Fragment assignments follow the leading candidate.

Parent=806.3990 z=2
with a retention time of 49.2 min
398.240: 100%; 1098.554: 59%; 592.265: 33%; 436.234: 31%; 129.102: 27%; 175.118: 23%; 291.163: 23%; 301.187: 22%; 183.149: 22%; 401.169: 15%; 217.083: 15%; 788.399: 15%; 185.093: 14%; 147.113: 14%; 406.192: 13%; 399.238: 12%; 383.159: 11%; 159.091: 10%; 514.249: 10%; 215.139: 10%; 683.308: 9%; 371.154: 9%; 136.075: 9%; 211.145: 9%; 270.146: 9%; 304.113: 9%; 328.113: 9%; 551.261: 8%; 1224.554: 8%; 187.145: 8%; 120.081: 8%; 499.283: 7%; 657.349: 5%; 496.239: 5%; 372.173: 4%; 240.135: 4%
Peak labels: 147.11: y1 | 301.19: y3 | 398.24: y4 | 499.28: y5 | 657.35: y7 | 1098.55: y11 | 217.08: b2 | 304.11: b3 | 401.17: b4 | 514.25: b5 | 129.10: y1-H2O | 383.16: b4-H2O | 496.24: b5-H2O | 183.15: PL-CO internal | 185.09: SP internal | 211.15: PL internal
Candidate sequences:
#1 TDSPLPSEQASTPPGK: 90%
Molecular formula: C68H110N18O27; Monoisotopic mass: 1610.7788 Da; Precursor error: +2.9 ppm; Share of listed intensity explained: 58%

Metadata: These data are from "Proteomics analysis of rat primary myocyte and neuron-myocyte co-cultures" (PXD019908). The biological material was derived from Rattus norvegicus. Digested with trypsin. Mass spectrometer: Q Exactive.